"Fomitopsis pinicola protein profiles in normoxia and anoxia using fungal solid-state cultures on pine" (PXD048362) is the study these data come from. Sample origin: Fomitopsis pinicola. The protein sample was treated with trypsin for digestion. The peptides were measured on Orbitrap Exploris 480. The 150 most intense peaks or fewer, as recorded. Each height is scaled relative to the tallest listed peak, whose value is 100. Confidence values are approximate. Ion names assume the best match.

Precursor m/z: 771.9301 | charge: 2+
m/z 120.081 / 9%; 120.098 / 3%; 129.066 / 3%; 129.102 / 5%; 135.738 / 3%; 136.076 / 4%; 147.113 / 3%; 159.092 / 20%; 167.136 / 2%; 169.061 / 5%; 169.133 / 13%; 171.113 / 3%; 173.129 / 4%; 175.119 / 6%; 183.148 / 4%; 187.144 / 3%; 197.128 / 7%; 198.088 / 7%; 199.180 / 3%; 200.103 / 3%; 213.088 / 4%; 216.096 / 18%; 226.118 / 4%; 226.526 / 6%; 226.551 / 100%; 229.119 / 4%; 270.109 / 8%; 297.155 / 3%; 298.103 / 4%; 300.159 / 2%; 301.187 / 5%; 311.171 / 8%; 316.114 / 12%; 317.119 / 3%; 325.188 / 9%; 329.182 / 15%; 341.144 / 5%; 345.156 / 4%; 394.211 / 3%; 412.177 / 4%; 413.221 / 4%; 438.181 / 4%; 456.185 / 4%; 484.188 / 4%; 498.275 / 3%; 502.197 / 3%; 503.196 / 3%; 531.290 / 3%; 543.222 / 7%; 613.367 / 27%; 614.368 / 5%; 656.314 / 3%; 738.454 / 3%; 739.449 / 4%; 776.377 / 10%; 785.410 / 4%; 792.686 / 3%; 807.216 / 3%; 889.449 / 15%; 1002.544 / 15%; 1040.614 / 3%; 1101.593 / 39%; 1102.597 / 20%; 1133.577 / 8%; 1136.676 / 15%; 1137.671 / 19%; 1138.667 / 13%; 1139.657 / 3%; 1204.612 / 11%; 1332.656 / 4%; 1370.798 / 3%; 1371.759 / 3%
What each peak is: 175.119: y1, 613.367: y5, 1101.593: y9, 216.096: b2, 329.182: b3, 198.088: b2-H2O, 311.171: b3-H2O, 301.187: a3, 136.076: imm(Y), 614.368: y5 M+1, 1102.597: y9 M+1
Top hit: NTLIPYLDPIVER (very likely, 90%)
Molecular formula: C71H115N17O21
Monoisotopic mass: 1541.8453 Da
Bonds covered: 5 of 12
Observed mass: 1541.846 Da
Stretches of unproven order: N1-T2, P5-D8, P9-E12
Probably co-isolated: DPGAAMIIAELC(cam)QR, 2+, precursor 772.88. Ions: 213.088: b2, 270.109: b3, 341.144: b4, 543.222: b6, 776.377: y6, 889.449: y7, 1002.544: y8, 1133.577: y9, 1204.612: y10